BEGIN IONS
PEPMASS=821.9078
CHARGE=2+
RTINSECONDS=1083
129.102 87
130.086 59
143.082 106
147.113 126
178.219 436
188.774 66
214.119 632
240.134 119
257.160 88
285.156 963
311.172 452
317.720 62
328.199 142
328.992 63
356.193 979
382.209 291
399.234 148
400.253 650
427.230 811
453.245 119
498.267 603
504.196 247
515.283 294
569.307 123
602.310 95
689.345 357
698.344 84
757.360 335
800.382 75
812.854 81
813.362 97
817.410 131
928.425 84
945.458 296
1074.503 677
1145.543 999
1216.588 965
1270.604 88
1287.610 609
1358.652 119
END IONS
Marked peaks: 147.113 is y1 +K, 400.253 is y4 +GPV, 515.283 is y5 +N[Deamidated], 602.310 is y6 +S, 689.345 is y7 +S, 817.410 is y8 +Q, 945.458 is y9 +Q, 1074.503 is y10 +E, 1145.543 is y11 +A, 1216.588 is y12 +A, 1287.610 is y13 +A, 1358.652 is y14 +A, 143.082 is b2 +AA, 214.119 is b3 +A, 285.156 is b4 +A, 356.193 is b5 +A, 427.230 is b6 +A, 498.267 is b7 +A, 569.307 is b8 +A, 698.344 is b9 +E, 129.102 is y1-H2O, 130.086 is y1-NH3, 800.382 is y8-NH3, 928.425 is y9-NH3, 1270.604 is y13-NH3, 257.160 is a4, 328.199 is a5, 399.234 is a6
Suggested sequence: AAAAAAAAEQQSSN[Deamidated]GPVK
Conf.: almost certain, 99%
Alternatives: none found
Chemical formula: C67H111N21O27; Error: +3.2 ppm; Share of listed intensity explained: 81%; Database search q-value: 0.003; Observed mass: 1641.801 Da; Order taken from the database: G15-V17

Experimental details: Sample details: run type: standard; material: synthetic tryptic peptide pool. Note that the data were acquired on Orbitrap Fusion ETD with HCD fragmentation. The sample consists of synthetic peptides.